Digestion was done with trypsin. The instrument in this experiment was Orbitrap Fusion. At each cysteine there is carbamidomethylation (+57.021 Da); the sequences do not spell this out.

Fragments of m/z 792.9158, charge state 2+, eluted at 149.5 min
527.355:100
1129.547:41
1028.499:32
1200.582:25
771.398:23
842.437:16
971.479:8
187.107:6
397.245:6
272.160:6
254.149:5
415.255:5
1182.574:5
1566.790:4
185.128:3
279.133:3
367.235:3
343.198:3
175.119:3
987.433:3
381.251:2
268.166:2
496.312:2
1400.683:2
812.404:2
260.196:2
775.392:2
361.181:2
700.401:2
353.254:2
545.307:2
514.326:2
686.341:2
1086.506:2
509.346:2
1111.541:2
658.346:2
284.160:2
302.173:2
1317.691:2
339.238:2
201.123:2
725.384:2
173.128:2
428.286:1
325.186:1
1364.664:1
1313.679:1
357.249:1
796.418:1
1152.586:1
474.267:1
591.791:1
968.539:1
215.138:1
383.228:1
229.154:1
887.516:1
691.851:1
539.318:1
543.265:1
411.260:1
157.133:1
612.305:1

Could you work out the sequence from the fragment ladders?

The precursor sits at m/z 792.9158 with charge 2+, so the neutral mass is 1583.817 Da.

y series, C-terminal end first, starting from the mass of water plus a proton (19.018):
y1 175.119: +156.101 = R
y? 361.181: +186.062 = a gap that may be W, or A + D, or E + G (this step gives no order)
y? 474.267: +113.086 = L/I
y? 545.307: +71.040 = A
y? 771.398: +226.091 = a gap that may be E + P (this step gives no order)
y? 842.437: +71.039 = A
y? 971.479: +129.042 = E
y? 1028.499: +57.020 = G
y? 1129.547: +101.048 = T
y? 1200.582: +71.035 = A
y? 1313.679: +113.097 = L/I
Gap from the last y ion to MH+: 271.15 = a gap that may be D + R (this step gives no order)

We read the b series from the N-terminus, starting from a proton (1.007):
b2 185.128: +184.121 = a gap that may be A + L/I (this step gives no order)
b3 272.160: +87.032 = S

From these steps alone: <gap 184.121>SLATGEA<gap 226.091>AL<gap 186.062>R. Read L as L or I.

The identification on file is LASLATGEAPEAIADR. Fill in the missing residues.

The gap of 184.121 is LA, calculated 184.121.
The gap of 226.091 is PE, calculated 226.095.
The gap of 186.062 is AD, calculated 186.064.
Its calculated mass is 1583.816 Da, and the precursor gives 1583.817.

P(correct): 0.99
Annotated peaks: 157.133 = a2; 173.128 = internal SL-CO; 175.119 = y1; 185.128 = b2; 201.123 = internal SL; 254.149 = b3-H2O; 272.160 = b3; 343.198 = internal ASLA; 361.181 = y3; 367.235 = b4-H2O; 474.267 = y4; 539.318 = b6-H2O; 545.307 = y5; 591.791 = y12-H2O++; 691.851 = y14-H2O++; 725.384 = b8-H2O; 771.398 = y7; 796.418 = b9-H2O; 842.437 = y8; 971.479 = y9; 1028.499 = y10; 1111.541 = y11-H2O; 1129.547 = y11; 1182.574 = y12-H2O; 1200.582 = y12; 1313.679 = y13